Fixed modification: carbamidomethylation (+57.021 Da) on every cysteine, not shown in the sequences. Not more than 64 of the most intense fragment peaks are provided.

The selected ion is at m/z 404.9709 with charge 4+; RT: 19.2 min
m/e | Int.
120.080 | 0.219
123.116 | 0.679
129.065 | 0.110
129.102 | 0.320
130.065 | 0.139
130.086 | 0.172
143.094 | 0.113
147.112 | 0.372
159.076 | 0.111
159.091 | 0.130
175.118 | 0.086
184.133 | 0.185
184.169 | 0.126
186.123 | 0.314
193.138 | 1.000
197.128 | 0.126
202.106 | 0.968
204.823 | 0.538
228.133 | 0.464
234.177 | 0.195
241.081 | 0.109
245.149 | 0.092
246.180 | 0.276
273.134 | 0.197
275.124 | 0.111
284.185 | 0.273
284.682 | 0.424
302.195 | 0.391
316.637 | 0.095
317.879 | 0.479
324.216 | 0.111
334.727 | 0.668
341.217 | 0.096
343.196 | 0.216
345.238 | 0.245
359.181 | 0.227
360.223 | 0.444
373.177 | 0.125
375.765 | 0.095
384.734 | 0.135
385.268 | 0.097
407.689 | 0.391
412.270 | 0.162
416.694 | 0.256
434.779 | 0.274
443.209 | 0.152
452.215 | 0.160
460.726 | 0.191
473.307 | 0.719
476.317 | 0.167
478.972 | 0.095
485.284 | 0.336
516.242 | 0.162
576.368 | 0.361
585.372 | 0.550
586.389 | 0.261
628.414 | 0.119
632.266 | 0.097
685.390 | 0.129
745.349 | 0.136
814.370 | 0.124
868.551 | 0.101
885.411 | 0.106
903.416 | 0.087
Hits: {"NWHHGLSAQILNVK": "99%"}
Calculated monoisotopic mass: 1615.8583 Da | Precursor mass error: -2.4 ppm | Bond coverage: 9 of 13 | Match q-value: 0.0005 | Protein: Isoform 5 of LIM domain-binding protein 3 (Ldb3, Q9JKS4-5) | Protein positions: 313-326 | Neutral mass: 1615.854 Da | Order taken from the database: N1-G5
Peak identities: 129.102 is y1-H2O, 130.086 is y1-NH3, 147.112 is y1, 159.091 is imm(W), 246.180 is y2, 273.134 is a2, 316.637 is b5^2, 341.217 is ILN internal, 343.196 is y3-NH3, 360.223 is y3, 373.177 is b6^2, 384.734 is y7-NH3^2, 407.689 is b7-H2O^2, 416.694 is b7^2, 443.209 is b8-H2O^2, 452.215 is b8^2, 473.307 is y4, 516.242 is b9^2, 586.389 is y5, 632.266 is b5, 745.349 is b6, 814.370 is b7-H2O, 885.411 is b8-H2O, 903.416 is b8

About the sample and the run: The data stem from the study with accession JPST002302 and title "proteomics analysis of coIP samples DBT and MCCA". Species: Mus musculus. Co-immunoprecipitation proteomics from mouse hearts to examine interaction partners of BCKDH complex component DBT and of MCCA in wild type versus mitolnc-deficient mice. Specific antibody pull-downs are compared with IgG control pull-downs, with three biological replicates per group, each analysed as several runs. Sample conditions: genotype: wild type; treatment: anti-DBT antibody pull-down. Peptides were generated by digestion with trypsin. Instrument and fragmentation method: Q Exactive, HCD.